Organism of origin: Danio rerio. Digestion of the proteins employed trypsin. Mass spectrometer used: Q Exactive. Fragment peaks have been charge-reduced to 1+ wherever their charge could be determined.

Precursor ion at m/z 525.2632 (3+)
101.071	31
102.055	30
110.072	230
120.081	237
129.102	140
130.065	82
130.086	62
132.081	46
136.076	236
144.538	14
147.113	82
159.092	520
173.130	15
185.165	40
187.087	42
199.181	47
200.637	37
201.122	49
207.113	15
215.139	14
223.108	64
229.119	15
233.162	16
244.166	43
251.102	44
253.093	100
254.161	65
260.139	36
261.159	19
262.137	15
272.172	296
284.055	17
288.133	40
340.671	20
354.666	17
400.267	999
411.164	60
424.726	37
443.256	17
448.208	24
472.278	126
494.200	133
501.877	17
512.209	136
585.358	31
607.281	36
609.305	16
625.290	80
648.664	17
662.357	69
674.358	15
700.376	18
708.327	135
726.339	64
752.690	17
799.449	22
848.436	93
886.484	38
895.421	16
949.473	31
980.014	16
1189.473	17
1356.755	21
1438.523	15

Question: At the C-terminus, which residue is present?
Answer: K (lysine).

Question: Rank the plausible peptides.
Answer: HDSATLTWFDPRK
Reliability: 99%

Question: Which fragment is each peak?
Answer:
110.072	imm H
120.081	imm F
129.102	y1-H2O
130.086	y1-NH3
147.113	y1
159.092	imm W
200.637	y3(2+)
215.139	int. TL
253.093	b2
254.161	int. PR
260.139	int. TW-CO
288.133	int. TW
354.666	b7-H2O(2+)
400.267	y3
411.164	b4
424.726	y6(2+)
494.200	b5-H2O
512.209	b5
607.281	b6-H2O
625.290	b6
662.357	y5
708.327	b7-H2O
726.339	b7
848.436	y6
949.473	y7

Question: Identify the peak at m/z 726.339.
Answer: The signal at m/z 726.339 is annotated b7: the first 7 residues (HDSATLT), charge 1+.

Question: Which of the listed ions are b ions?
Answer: b2, b4, b5, b6 and b7.